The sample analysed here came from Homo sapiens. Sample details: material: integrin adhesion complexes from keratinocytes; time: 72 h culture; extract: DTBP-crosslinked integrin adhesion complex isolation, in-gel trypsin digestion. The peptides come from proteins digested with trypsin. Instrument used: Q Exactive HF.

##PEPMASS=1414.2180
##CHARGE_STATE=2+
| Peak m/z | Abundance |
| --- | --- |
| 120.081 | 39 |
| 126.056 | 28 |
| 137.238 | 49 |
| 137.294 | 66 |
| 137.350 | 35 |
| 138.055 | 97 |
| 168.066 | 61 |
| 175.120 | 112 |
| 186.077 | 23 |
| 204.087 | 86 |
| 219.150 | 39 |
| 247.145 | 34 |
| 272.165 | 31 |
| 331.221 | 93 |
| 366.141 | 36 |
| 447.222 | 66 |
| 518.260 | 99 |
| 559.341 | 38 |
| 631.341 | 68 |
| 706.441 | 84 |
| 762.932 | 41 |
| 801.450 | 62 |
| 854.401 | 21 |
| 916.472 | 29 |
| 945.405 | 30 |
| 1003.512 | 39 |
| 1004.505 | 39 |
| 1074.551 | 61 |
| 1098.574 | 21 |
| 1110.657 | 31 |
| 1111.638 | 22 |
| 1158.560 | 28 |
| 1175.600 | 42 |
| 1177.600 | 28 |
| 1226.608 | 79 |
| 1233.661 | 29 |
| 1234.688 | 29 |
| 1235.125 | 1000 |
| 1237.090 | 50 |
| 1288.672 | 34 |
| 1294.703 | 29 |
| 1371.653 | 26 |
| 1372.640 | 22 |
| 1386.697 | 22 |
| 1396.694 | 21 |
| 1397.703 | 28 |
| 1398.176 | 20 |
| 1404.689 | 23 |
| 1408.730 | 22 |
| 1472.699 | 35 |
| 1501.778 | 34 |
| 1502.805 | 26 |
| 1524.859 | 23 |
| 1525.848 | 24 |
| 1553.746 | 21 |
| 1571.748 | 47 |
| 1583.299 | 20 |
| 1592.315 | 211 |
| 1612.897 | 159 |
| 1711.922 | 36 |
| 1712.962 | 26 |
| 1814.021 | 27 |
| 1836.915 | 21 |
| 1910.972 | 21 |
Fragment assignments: y14 = 1612.897 | y1 = 175.120 | y6 = 706.441 | y15 = 1711.922 | y10 = 1110.657 | y23++ = 1233.661
Candidate sequences:
1) VM[Oxidation]DSGDGVTHTVPIYEGYALPHAILR (0.60)
2) something unlisted (0.40)
Observed mass: 2826.421 Da